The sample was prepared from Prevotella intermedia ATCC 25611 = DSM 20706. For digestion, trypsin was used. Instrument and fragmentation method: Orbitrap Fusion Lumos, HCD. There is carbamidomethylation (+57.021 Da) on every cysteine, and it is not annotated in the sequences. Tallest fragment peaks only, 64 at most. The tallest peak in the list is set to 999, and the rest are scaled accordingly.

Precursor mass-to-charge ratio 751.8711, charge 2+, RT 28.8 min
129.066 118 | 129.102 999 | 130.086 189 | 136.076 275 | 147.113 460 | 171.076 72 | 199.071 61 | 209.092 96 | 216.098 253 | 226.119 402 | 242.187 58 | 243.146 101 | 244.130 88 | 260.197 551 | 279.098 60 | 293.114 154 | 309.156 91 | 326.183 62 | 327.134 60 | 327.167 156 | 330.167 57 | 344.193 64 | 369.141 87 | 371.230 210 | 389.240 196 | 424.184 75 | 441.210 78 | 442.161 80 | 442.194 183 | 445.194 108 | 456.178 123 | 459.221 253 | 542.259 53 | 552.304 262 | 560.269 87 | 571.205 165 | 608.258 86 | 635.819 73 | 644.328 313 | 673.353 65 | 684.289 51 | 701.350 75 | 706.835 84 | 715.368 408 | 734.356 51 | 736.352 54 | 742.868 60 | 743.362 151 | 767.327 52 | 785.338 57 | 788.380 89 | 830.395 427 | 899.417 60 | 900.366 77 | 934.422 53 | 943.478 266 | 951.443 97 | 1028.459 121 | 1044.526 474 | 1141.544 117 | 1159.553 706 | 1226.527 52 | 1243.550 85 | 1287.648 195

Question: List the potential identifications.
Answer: TNKDTIDYYEIK
Certainty: 0.99

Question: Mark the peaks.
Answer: 129.102 y1-18; 130.086 y1-17; 136.076 Y immonium; 147.113 y1; 199.071 b2-17; 216.098 b2; 242.187 y2-18; 243.146 internal-NK; 244.130 internal-KD; 260.197 y2; 279.098 internal-DY; 293.114 internal-YE; 326.183 b3-18; 327.134 internal-YY; 327.167 b3-17; 330.167 internal-DTI; 344.193 b3; 371.230 y3-18; 389.240 y3; 441.210 b4-18; 442.161 internal-DYY; 442.194 b4-17; 445.194 internal-DTID; 456.178 internal-YYE; 459.221 b4; 542.259 b5-18; 552.304 y4; 560.269 b5; 571.205 internal-DYYE; 635.819 y10-17^2; 644.328 y10^2; 673.353 b6; 701.350 y11^2; 715.368 y5; 742.868 prec-18^2; 743.362 prec-17^2; 788.380 b7; 830.395 y6; 934.422 b8-17; 943.478 y7; 951.443 b8; 1044.526 y8; 1141.544 y9-18; 1159.553 y9; 1226.527 b10-17; 1243.550 b10; 1287.648 y10